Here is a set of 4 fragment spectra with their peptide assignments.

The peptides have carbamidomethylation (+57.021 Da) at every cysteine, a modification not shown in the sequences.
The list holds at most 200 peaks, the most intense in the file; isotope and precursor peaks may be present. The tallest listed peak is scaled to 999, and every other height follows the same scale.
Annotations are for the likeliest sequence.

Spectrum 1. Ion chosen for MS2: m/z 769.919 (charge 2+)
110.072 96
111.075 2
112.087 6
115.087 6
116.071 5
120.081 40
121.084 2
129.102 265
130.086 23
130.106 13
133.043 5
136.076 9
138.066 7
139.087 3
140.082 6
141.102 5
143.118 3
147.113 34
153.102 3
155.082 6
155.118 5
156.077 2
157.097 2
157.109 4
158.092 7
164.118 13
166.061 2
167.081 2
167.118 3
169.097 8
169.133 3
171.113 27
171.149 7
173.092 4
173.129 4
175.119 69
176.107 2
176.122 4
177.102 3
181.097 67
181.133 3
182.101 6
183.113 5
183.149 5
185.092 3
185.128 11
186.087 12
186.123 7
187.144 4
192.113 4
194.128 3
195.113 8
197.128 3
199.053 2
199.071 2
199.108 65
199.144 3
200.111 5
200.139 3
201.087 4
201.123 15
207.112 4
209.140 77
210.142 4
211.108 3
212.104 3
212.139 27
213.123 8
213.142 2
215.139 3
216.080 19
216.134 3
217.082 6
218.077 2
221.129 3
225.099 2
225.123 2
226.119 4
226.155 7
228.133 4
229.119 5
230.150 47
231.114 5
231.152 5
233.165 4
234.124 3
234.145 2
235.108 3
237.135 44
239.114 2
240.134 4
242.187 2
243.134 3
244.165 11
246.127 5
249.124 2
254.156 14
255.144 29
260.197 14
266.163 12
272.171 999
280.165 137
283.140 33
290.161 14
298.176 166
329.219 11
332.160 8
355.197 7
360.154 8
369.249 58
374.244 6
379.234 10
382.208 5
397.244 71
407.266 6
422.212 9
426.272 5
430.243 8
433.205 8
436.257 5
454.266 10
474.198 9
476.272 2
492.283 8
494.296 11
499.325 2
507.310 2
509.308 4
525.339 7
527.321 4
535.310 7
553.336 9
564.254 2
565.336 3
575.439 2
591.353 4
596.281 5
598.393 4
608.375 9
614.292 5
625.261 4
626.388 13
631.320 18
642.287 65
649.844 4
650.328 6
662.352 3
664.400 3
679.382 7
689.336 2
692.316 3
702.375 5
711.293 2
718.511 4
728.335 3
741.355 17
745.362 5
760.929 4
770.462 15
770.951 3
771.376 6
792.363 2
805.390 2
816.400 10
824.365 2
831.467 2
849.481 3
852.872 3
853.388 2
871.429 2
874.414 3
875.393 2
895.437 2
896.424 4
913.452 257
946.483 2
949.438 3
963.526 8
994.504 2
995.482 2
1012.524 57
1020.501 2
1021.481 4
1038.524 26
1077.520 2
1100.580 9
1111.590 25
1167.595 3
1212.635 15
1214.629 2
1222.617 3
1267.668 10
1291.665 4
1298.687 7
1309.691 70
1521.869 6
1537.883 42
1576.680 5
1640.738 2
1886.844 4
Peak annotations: imm. R-NH3 (112.09); imm. F (120.08); imm. F iso1 (121.08); internal PA-CO (141.10); y1-H2O (157.11); y1-NH3 (158.09); internal PA (169.10); internal VP-CO (169.13); internal PT-CO (171.11); internal VV-CO (171.15); internal TV-CO (173.13); y1 (175.12); y1 iso1 (176.12); internal PT-H2O (181.10); internal PT-H2O iso1 (182.10); internal TV-H2O (183.11); internal AN (186.09); internal VP (197.13); internal PT (199.11); internal VV (199.14); internal PT iso1 (200.11); internal TV (201.12); internal NP (212.10); b2-H2O (212.14); b2-NH3 (213.12); b2-H2O iso1 (213.14); internal KP (226.16); b2 (230.15); b2 iso1 (231.15); y2-NH3 (255.14); y2 (272.17); internal PTV-H2O (280.17); internal PAN (283.14); internal PTV (298.18); internal PFD (360.15); internal VPAN (382.21); internal PTVV (397.24); internal KPTV (426.27); internal NPFD (474.20); internal PTVVP (494.30); a5 (499.33); b5-H2O (509.31); b5 (527.32); internal PTVVPA (565.34); a6 (598.39); b6-H2O (608.38); y5-NH3 (614.29); b6 (626.39); y5 (631.32); internal PANPFD (642.29); y6-NH3 (728.34); y6 (745.36); y7 (816.40); y8-H2O (895.44); y8-NH3 (896.42); y8 (913.45); y9-H2O (994.50); y9 (1012.52); y10 (1111.59); y11 (1212.64); b12 (1267.67); y12 (1309.69)
Leading candidate: TKPTVVPANPFDPR (very high, 99%)
Calculated monoisotopic mass: 1537.8253 Da | Precursor neutral mass: 1537.823 Da

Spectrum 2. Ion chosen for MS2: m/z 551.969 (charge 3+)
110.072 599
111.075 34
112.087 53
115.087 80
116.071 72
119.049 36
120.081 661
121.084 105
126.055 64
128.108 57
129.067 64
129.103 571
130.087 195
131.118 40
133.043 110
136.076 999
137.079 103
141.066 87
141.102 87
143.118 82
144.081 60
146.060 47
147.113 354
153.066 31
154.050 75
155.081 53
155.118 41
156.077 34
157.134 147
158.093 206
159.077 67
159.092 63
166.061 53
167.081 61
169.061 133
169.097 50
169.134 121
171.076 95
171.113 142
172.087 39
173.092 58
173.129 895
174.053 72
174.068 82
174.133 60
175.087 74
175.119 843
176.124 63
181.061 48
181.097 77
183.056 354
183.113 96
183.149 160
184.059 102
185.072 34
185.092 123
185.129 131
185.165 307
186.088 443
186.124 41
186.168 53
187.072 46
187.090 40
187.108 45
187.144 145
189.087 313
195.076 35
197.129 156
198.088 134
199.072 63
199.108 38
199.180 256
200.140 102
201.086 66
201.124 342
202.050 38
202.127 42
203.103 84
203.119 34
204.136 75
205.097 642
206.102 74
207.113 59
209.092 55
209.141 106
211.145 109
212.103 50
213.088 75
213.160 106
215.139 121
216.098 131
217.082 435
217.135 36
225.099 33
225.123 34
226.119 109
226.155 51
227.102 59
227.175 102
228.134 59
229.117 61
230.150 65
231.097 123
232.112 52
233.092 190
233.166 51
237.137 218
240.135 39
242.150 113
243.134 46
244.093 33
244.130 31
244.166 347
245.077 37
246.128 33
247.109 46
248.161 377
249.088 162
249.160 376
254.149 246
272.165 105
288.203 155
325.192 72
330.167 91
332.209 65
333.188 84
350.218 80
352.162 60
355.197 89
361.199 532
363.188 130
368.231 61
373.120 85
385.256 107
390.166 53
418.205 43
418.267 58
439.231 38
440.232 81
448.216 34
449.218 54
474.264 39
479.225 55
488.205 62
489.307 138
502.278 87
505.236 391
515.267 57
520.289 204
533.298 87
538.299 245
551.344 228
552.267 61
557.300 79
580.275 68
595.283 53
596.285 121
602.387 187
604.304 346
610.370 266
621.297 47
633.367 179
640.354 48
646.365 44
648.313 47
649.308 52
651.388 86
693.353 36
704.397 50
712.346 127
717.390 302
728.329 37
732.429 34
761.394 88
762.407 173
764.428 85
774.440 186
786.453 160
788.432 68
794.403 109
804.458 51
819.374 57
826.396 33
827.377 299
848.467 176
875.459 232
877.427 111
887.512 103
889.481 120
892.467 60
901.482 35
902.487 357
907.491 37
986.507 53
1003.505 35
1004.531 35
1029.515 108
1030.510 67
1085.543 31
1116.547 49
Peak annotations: imm. H (110.07); imm. H iso1 (111.08); imm. R-NH3 (112.09); y1-NH3 (158.09); y1 (175.12); y1 iso1 (176.12); a2 (209.14); b2 (237.14); b3-H2O (332.21); b3 (350.22); y3 (418.21); y4-NH3 (488.21); y4 (505.24); b5-H2O (520.29); b5 (538.30); y5 (604.30); b6-H2O (633.37); b6 (651.39); y6 (717.39); y7 (788.43); b8-H2O (848.47); y8 (875.46)
Leading candidate: HVLSTIQSALVSQDR (very high, 99%)
Calculated monoisotopic mass: 1652.8846 Da | Species: Spodoptera frugiperda | Precursor neutral mass: 1652.885 Da

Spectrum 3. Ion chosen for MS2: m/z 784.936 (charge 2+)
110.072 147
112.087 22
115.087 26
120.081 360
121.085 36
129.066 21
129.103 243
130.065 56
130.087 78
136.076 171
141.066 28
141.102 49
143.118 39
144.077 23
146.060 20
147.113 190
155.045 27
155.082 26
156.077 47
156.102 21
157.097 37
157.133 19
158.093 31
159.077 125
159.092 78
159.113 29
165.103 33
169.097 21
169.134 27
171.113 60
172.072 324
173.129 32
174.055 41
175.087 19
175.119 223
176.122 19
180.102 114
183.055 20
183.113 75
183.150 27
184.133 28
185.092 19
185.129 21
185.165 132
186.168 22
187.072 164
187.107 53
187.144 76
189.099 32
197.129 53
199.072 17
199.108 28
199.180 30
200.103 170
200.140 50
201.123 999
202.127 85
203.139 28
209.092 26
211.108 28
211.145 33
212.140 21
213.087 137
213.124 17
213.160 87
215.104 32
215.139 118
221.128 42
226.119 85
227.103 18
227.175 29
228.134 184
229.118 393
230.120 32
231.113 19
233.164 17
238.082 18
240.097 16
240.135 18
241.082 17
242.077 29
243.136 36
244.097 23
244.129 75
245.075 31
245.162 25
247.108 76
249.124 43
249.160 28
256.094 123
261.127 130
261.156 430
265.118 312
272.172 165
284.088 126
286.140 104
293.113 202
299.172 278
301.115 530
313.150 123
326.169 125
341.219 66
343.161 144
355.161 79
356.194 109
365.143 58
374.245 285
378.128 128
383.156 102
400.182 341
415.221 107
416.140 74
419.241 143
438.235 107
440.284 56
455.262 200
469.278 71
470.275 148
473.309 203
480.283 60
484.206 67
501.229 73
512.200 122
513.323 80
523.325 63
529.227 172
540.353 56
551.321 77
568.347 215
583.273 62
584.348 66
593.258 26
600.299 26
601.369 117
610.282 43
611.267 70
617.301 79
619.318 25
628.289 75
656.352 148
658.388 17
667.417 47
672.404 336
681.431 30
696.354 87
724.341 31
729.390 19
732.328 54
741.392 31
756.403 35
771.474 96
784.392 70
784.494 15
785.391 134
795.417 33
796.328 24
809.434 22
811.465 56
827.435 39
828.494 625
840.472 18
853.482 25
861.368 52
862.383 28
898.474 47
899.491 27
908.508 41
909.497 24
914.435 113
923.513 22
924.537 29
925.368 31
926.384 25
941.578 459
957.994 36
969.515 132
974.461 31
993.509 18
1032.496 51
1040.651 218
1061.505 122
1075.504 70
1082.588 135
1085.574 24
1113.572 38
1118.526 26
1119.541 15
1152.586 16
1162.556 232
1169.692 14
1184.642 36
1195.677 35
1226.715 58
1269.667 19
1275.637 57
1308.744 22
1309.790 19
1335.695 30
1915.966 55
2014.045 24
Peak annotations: y1-H2O (129.10); y1-NH3 (130.09); y1 (147.11); a2 (201.12); a2 iso1 (202.13); b2-H2O (211.11); internal GVA (228.13); b2 (229.12); b2 iso1 (230.12); y2-NH3 (244.13); y2 (261.16); internal GEV (286.14); internal VAQ (299.17); internal NGE (301.12); internal QVI (341.22); b3 (343.16); internal GVAQ (356.19); b4-NH3 (383.16); b4 (400.18); internal QVIN (455.26); y4 (473.31); a5 (501.23); b5-NH3 (512.20); b5 (529.23); a6 (600.30); y5 (601.37); b6-H2O (610.28); b6-NH3 (611.27); b6 (628.29); y6 (672.40); y7 (771.47); y8-NH3 (811.47); y8 (828.49); y9 (941.58); y10 (1040.65); y11 (1169.69); y12 (1226.72)
Leading candidate: DINGEVIGVAQVINK (very high, 99%)
Calculated monoisotopic mass: 1567.8570 Da | Precursor neutral mass: 1567.857 Da

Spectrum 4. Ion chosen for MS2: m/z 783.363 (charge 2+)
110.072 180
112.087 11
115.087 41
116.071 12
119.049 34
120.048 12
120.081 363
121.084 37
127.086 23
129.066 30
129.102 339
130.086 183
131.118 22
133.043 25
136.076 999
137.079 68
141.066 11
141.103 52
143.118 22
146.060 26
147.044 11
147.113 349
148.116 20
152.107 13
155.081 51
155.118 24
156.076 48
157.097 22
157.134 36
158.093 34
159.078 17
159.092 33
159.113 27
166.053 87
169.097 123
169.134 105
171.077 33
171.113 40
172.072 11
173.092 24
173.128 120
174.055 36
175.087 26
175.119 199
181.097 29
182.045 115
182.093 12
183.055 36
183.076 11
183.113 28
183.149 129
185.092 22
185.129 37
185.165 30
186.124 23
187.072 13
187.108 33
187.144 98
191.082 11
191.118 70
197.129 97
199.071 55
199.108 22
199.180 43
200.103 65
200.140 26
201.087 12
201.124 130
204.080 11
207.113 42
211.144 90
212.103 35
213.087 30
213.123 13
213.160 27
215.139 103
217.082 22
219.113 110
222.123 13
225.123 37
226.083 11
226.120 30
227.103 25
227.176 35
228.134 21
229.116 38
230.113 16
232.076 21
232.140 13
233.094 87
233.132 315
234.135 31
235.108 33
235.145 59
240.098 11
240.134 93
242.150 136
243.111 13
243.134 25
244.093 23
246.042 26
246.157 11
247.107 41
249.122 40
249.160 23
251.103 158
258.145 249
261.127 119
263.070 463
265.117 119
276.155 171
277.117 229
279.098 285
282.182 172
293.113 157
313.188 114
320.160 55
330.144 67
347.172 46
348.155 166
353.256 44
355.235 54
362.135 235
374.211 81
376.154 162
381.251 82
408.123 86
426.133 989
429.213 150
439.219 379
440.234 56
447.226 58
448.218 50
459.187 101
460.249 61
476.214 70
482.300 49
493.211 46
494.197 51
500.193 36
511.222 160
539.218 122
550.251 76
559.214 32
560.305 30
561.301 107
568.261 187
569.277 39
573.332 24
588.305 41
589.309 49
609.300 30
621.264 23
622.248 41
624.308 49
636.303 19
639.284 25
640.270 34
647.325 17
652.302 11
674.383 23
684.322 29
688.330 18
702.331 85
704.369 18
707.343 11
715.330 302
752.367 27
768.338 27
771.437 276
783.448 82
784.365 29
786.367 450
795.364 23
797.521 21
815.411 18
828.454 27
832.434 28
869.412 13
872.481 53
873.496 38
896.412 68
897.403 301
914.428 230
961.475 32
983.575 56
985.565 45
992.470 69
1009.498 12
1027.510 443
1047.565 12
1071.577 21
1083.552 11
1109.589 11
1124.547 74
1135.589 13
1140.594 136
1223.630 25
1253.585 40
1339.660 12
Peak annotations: imm. F (120.08); imm. F iso1 (121.08); y1-H2O (129.10); y1-NH3 (130.09); imm. Y (136.08); imm. Y iso1 (137.08); y1 (147.11); y1 iso1 (148.12); internal AF-CO (191.12); internal IL-CO (199.18); internal QA (200.10); internal AF (219.11); internal IL (227.18); internal M[+15.9949]I-CO (233.13); internal M[+15.9949]I-CO iso1 (234.14); internal LQ (242.15); internal FE-CO (249.12); a2 (251.10); y2-H2O (258.15); internal M[+15.9949]I (261.13); internal DM[+15.9949] (263.07); internal EY-CO (265.12); y2 (276.16); internal FE (277.12); b2 (279.10); internal EY (293.11); internal LQA (313.19); internal AFE-H2O (330.14); internal QAF (347.17); internal AFE (348.16); internal ILQ (355.24); b3-CH4SO (362.14); internal M[+15.9949]IL (374.21); internal DM[+15.9949]I (376.15); b3-H2O (408.12); b3 (426.13); y3 (439.22); internal QAFE (476.21); a4 (511.22); b4 (539.22); y4-H2O (550.25); y4 (568.26); b5-CH4SO (588.31); a5 (624.31); b5 (652.30); y5 (715.33); y6 (786.37); y7-H2O (896.41); y7-NH3 (897.40); y7 (914.43); y8-H2O (1009.50); y8 (1027.51); y9 (1140.59); y10-CH4SO (1223.63)
Leading candidate: YDM[+15.9949]ILQAFEYEK (very high, 99%)
Calculated monoisotopic mass: 1564.7119 Da | Precursor neutral mass: 1564.711 Da

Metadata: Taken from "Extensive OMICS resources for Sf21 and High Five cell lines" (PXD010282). Organisms in this study: Spodoptera frugiperda and Trichoplusia ni. Enzymatic digestion was performed using trypsin. Charge deconvolution was applied to those fragments whose charge was readable.